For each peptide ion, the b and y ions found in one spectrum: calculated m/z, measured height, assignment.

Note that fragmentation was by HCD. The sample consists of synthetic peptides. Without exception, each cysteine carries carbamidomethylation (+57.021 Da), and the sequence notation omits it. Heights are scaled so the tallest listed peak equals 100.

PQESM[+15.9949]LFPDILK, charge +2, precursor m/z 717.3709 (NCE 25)
(147.113 41) y1 | (226.119 96) b2 | (260.197 39) y2 | (355.161 59) b3
(373.281 30) y3 | (442.193 14) b4 | (585.361 100) y5 | (589.229 13) b5
(668.844 23) y11 2+ | (702.313 30) b6 | (732.429 47) y6 | (845.513 19) y7
(849.381 55) b7 | (992.549 11) y8 | (1061.461 21) b9 | (1079.581 35) y9
(1174.545 23) b10 | (1208.623 68) y10 | (1287.629 17) b11

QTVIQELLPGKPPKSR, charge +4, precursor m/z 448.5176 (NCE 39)
(175.119 12) y1 | (230.114 7) b2 | (262.151 3) y2 | (289.512 11) y8 3+
(292.679 22) y5 2+ | (329.182 9) b3 | (356.727 4) y6 2+ | (385.238 6) y7 2+
(390.246 2) y3 | (433.764 31) y8 2+ | (442.266 7) b4 | (487.299 22) y4
(488.296 5) y13 3+ | (490.306 3) y9 2+ | (570.325 2) b5 | (584.352 100) y5
(699.367 6) b6 | (712.446 3) y6 | (769.468 14) y7 | (812.451 2) b7
(866.521 7) y8

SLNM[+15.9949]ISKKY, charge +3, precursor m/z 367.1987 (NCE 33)
(182.081 78) y1 | (201.123 23) b2 | (310.176 100) y2 | (315.166 7) b3
(393.215 16) y6 2+ | (438.271 23) y3 | (450.236 29) y7 2+ | (525.303 53) y4
(638.387 40) y5 | (785.423 8) y6 | (899.466 5) y7

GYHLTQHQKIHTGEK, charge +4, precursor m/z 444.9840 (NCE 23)
(147.113 7) y1 | (217.616 2) y4 2+ | (221.092 7) b2 | (276.155 1) y2
(286.145 3) y5 2+ | (286.645 1) b5 2+ | (314.179 1) y8 3+ | (333.177 4) y3
(342.687 1) y6 2+ | (358.151 15) b3 | (359.865 8) y9 3+ | (402.884 2) b10 3+
(406.735 5) y7 2+ | (419.204 9) b7 2+ | (434.225 22) y4 | (436.234 53) y11 3+
(448.570 19) b11 3+ | (470.764 8) y8 2+ | (473.928 43) y12 3+ | (482.253 3) b12 3+
(483.233 3) b8 2+ | (501.260 2) b13 3+ | (519.615 100) y13 3+ | (539.294 17) y9 2+
(544.274 29) b14 3+ | (547.281 3) b9 2+ | (572.283 3) b5 | (603.323 2) y10 2+
(603.823 2) b10 2+ | (653.847 4) y11 2+ | (672.352 3) b11 2+ | (684.367 2) y6
(700.341 2) b6 | (710.389 1) y12 2+ | (812.462 2) y7 | (837.400 1) b7

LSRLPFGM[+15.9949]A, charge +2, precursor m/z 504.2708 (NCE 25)
(201.123 7) b2 | (237.090 22) y2 | (294.112 23) y3 | (357.224 13) b3
(386.229 20) b7 2+ | (441.180 4) y4 | (459.747 100) b8 2+ | (470.309 36) b4
(538.233 28) y5 | (567.361 7) b5 | (651.317 7) y6 | (714.430 51) b6
(771.451 62) b7 | (807.418 12) y7 | (894.450 19) y8 | (918.487 15) b8

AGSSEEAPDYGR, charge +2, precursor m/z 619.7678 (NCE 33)
(129.066 11) b2 | (175.119 5) y1 | (216.098 9) b3 | (232.140 8) y2
(303.130 2) b4 | (339.664 1) y6 2+ | (395.204 44) y3 | (404.185 2) y7 2+
(432.173 3) b5 | (468.707 1) y8 2+ | (510.231 6) y4 | (512.223 1) y9 2+
(561.215 3) b6 | (607.283 100) y5 | (632.252 3) b7 | (678.321 58) y6
(807.363 50) y7 | (936.406 22) y8 | (1023.438 13) y9 | (1110.470 3) y10
(1167.491 1) y11

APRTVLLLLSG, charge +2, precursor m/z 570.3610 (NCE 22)
(163.071 29) y2 | (276.155 25) y3 | (376.245 10) b7 2+ | (389.239 7) y4
(432.787 92) b8 2+ | (489.329 76) b9 2+ | (532.845 46) b10 2+ | (638.398 7) b6
(751.482 35) b7 | (864.567 100) b8 | (977.651 35) b9

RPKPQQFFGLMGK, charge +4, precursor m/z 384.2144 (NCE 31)
(147.113 33) y1 | (168.091 4) y3 2+ | (204.134 100) y2 | (254.161 58) b2
(304.187 4) b5 2+ | (335.175 83) y3 | (368.217 14) b6 2+ | (382.256 11) b3
(441.751 35) b7 2+ | (448.259 20) y4 | (505.280 43) y5 | (543.796 8) b9 2+
(607.367 8) b5